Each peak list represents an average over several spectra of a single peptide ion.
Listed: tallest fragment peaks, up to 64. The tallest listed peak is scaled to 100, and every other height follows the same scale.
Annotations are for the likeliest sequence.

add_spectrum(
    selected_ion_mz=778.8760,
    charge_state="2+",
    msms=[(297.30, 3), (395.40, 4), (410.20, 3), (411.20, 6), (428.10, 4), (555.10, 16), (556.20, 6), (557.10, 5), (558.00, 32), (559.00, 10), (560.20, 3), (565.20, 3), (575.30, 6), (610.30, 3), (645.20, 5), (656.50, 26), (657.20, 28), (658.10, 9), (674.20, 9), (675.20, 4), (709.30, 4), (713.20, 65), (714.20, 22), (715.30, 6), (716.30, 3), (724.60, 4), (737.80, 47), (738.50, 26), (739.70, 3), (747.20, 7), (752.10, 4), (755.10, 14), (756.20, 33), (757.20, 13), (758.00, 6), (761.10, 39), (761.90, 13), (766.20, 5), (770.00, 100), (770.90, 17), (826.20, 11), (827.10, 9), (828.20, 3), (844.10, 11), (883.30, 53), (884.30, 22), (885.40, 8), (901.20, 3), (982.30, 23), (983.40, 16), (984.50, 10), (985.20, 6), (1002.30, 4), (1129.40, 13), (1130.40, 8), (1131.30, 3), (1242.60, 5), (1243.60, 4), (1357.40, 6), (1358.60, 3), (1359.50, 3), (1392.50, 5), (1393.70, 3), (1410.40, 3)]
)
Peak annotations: precursor-H2O^2+ 770.00 | y6 713.20 | y8 883.30 | b7-NH3 756.20 | b5-NH3 558.00 | b6-NH3 657.20 | y9 982.30 | y6 isotope 714.20 | y4 555.10 | y9 isotope 983.40 | b7-NH3 isotope 757.20 | y10 1129.40 | b8-H2O 826.20 | b5-NH3 isotope 559.00 | b6-NH3 isotope 658.10 | b6 674.20 | y10 isotope 1130.40 | y4 isotope 556.20 | y12 1357.40 | b4-NH3 411.20 | y7-H2O 766.20 | y11 1242.60 | b13-H2O 1392.50 | b10 1002.30 | b4 428.10 | y11 isotope 1243.60 | b6 isotope 675.20 | b4-H2O 410.20 | y12 isotope 1358.60 | b13-H2O isotope 1393.70 | b9 901.20 | y10^2+ 565.20
Proposed peptides:
  QADLM[Oxidation]VVAGTC[Carbamidomethyl]FTK [very high]
Elemental formula: C66H109N17O22S2 | Theoretical neutral mass: 1555.7375 Da | Matched intensity: 62% | Bond coverage: 8 of 13 | Species: Escherichia coli | Residues the ladder does not order: Q1-A2, V7-A8, C11-K14

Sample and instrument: Sample origin: Escherichia coli. Fragment ions were generated by CID. The fragment scans are low resolution (about ±0.5 m/z).